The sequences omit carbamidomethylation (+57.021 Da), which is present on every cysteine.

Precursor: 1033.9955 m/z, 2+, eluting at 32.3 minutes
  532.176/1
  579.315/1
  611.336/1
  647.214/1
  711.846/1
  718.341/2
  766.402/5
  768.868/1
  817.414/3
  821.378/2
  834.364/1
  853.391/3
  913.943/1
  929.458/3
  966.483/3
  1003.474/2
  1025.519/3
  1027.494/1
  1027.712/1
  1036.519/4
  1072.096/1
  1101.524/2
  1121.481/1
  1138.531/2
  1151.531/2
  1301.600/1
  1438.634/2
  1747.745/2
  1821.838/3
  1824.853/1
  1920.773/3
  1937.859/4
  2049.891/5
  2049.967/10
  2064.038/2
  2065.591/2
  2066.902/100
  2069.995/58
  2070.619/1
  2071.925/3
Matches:
* KNISWHYGDLTHYYNR (0.90)
Modified residues: none
Theoretical neutral mass: 2065.9759 Da
Error: +0.3 ppm
Intensity explained: 11%
Backbone bonds with an ion: 6 of 15
Source protein: T9SS C-terminal target domain-containing protein (D1632_11065, A0A3M7LF51)
Measured neutral mass: 2065.976 Da
Order taken from the database: K1-N2, I3-W5, G8-D9, T11-R16
Interpreted peaks:
853.391 → y6
966.483 → y7
1138.531 → y9
1301.600 → y10
1438.634 → y11
1824.853 → y14
766.402 → b6
929.458 → b7
1101.524 → b9
1121.481 → y9-NH3
611.336 → b5-H2O
718.341 → b12-NH3++

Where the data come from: The sample originates from Chryseobacterium nematophagum. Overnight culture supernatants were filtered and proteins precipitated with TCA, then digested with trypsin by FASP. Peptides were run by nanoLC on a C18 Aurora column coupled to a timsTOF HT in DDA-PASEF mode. The sample: material: culture supernatant (secreted proteins); genotype: wild type; time: overnight culture; extract: TCA precipitation. The digest was prepared with trypsin. The data come from timsTOF HT.